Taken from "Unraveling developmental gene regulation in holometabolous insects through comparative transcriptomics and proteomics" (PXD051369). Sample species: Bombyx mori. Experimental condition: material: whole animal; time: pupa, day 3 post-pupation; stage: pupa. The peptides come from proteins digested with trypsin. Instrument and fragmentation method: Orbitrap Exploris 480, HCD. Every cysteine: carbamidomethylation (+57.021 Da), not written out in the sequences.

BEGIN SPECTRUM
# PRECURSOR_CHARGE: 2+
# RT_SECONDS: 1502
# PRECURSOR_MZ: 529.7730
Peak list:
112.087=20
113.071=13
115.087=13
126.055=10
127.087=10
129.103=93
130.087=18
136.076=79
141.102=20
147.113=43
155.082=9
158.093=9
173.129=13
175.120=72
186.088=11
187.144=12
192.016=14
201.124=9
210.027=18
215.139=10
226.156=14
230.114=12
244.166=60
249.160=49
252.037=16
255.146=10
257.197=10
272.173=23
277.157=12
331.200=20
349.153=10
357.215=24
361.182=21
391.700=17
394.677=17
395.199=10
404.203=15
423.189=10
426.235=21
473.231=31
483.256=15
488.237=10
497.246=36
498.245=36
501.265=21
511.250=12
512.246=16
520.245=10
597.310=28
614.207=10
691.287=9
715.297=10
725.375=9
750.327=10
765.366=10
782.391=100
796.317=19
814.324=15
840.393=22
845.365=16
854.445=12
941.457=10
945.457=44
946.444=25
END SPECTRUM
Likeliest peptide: IYGQVHGER [99%]
Modified residues: none | Molecular formula: C46H71N15O14 | Precursor error: +0.9 ppm | Share of listed intensity explained: 39% | Backbone bonds with an ion: 7 of 8 | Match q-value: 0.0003 | Neutral mass: 1057.531 Da | Order not shown by the fragments: G7-E8
Annotation: 175.120 y1; 361.182 y3; 498.245 y4; 597.310 y5; 725.375 y6; 782.391 y7; 391.700 y7++; 945.457 y8; 473.231 y8++; 277.157 b2; 158.093 y1-NH3; 765.366 y7-NH3; 249.160 a2; 349.153 int(YGQ); 112.087 R-NH3 immonium; 136.076 Y immonium